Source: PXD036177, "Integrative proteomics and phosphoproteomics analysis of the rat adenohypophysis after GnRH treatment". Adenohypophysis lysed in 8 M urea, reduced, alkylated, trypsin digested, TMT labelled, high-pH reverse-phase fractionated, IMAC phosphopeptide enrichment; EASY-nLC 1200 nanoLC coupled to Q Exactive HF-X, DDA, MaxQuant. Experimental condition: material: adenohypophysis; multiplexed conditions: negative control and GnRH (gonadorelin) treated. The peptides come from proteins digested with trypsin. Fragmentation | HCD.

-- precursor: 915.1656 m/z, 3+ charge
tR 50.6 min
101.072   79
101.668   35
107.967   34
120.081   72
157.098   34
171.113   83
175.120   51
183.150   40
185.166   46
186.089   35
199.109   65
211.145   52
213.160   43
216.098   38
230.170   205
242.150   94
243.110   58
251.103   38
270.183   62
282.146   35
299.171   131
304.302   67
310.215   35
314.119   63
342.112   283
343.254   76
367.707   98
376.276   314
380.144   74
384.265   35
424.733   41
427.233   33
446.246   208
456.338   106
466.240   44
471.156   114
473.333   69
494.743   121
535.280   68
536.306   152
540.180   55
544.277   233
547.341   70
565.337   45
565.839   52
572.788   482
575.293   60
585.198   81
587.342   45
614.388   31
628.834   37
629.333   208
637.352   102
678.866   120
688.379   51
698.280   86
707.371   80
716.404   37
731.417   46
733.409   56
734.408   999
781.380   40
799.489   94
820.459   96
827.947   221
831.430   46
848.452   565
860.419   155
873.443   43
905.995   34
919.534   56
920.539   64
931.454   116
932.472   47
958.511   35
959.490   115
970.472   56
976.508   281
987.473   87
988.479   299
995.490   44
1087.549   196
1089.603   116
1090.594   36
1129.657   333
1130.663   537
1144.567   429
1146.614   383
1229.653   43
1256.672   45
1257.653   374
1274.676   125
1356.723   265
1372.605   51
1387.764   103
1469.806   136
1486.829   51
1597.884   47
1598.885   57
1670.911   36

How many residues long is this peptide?
22 residues in total.

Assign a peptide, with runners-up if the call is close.
(+229.16)-TN(+0.98)ELGDAGVGLVLQGLQNPTC(+57.02)K(+229.16) (98%)

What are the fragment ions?
imm. Q 101.07 | int(GV) 157.10 | int(LG) 171.11 | int(LV-CO) 185.17 | int(QG) 186.09 | int(PT) 199.11 | int(LV) 213.16 | whole tag 230.17 | int(LQ) 242.15 | int(QN) 243.11 | int(VGL) 270.18 | int(LQG) 299.17 | y4 2+ 367.71 | y1 376.28 | y5 2+ 424.73 | int(QGLQ) 427.23 | b2 446.25 | y2 536.31 | b3 575.29 | y9-H2O 2+ 628.83 | y9-NH3 2+ 629.33 | y3 637.35 | b4 688.38 | y4-H2O 716.40 | y4 734.41 | y13-NH3 2+ 820.46 | y5-NH3 831.43 | y5 848.45 | b6 860.42 | b7 931.45 | y6-NH3 959.49 | b8-H2O 970.47 | y6 976.51 | b8 988.48 | b9 1087.55 | y7 1089.60 | b10 1144.57 | y8 1146.61 | a11 1229.65 | y9-H2O 1256.67 | b11 1257.65 | y9 1274.68 | b12 1356.72 | y10 1387.76 | b13 1469.81 | y11 1486.83

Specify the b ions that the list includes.
b2, b3, b4, b6, b7, b8, b9, b10, b11, b12 and b13.

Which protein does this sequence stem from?
Ribonuclease inhibitor (Rnh1, P29315), residues 60 to 81.